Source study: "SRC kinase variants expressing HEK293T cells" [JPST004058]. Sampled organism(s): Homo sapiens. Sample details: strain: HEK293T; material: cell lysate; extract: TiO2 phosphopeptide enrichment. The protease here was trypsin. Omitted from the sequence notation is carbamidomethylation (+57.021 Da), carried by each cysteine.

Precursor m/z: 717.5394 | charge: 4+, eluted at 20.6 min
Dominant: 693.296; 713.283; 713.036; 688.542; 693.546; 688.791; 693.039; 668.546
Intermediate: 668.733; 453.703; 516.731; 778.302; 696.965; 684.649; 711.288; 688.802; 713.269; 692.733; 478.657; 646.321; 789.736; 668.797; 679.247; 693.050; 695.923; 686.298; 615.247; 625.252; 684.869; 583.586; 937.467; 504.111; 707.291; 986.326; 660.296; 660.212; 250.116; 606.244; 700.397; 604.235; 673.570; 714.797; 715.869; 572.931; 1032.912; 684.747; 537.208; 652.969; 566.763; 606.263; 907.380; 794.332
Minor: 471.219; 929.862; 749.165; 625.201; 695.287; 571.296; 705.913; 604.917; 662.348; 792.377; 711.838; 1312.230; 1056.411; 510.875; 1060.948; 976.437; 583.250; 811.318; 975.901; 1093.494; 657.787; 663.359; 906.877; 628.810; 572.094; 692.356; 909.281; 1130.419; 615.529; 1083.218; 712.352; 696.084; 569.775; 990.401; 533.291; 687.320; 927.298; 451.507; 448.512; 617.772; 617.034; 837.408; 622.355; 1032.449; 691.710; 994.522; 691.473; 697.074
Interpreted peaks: 533.291 y4, 453.703 y7²⁺, 537.208 y8²⁺, 1130.419 y9, 615.247 y10²⁺, 906.877 y15²⁺, 604.917 y15³⁺, 927.298 b7, 1032.449 y9-H3PO4, 516.731 y9-H3PO4²⁺, 606.244 y10-H2O²⁺, 909.281 b7-H2O, 688.791 b11-H2O²⁺, 811.318 b13-NH3²⁺, 693.039 p-H3PO4⁴⁺, 713.036 p-H2O⁴⁺, 713.283 p-NH3⁴⁺, 693.296 p-H3PO4⁴⁺+i, 693.546 p-H3PO4⁴⁺+2i, 907.380 y15²⁺+i
First choice: EEKES[Phospho]EDKPEIEDVGS[Phospho]DEEEEKK
Assignment confidence: 90%
Modified residues: phosphorylation on S5 and phosphorylation on S16
Elemental formula: C110H177N27O58P2
Mass error: +2.8 ppm
Intensity explained: 48%
Bonds covered: 7 of 22
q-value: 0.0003
Source protein: Heat shock protein HSP 90-alpha (HSP90AA1, P07900)
Location: 248-270
Species: Homo sapiens
Observed mass: 2866.128 Da
Residues the ladder does not order: E1-D7, P9-D13, D17-E19, E20-K23